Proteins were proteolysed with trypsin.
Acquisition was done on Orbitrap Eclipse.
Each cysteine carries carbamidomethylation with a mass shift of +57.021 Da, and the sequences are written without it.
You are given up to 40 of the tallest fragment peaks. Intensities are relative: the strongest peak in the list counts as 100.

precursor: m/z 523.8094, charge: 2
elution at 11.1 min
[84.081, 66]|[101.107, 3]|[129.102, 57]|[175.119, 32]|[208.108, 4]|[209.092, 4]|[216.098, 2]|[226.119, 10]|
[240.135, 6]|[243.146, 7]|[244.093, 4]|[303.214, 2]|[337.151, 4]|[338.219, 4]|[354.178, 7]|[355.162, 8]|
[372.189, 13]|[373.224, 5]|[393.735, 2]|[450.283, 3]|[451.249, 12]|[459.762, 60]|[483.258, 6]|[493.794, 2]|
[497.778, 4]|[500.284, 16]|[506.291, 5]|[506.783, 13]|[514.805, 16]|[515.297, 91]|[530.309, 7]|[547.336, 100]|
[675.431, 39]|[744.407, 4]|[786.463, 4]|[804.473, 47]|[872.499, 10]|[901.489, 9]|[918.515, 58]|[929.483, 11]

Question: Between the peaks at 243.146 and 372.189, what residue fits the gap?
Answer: Difference 129.043, in line with glutamate (E) (residue mass 129.043).

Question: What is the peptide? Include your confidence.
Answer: KNEKPFKR 99%

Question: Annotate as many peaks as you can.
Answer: 84.081 K-NH3 immonium, 101.107 a1, 175.119 y1, 216.098 internal NE-CO, 226.119 b2-NH3, 243.146 b2, 244.093 internal NE, 303.214 y2, 338.219 y5(2+), 354.178 b3-H2O, 355.162 b3-NH3, 372.189 b3, 373.224 internal KPF, 393.735 y6-H2O(2+), 450.283 y3, 451.249 y7-NH3(2+), 459.762 y7(2+), 483.258 b4-NH3, 500.284 b4, 514.805 p-H2O(2+), 515.297 p-NH3(2+), 530.309 y4-NH3, 547.336 y4, 675.431 y5, 744.407 b6, 786.463 y6-H2O, 804.473 y6, 872.499 b7, 901.489 y7-NH3, 918.515 y7

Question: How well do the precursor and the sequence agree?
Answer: Taking 523.8089 as the calculated m/z, the error equals +0.9 ppm.

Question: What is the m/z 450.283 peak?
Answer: The ion at m/z 450.283 is y3, corresponding to the last 3 residues (FKR), charge 1+.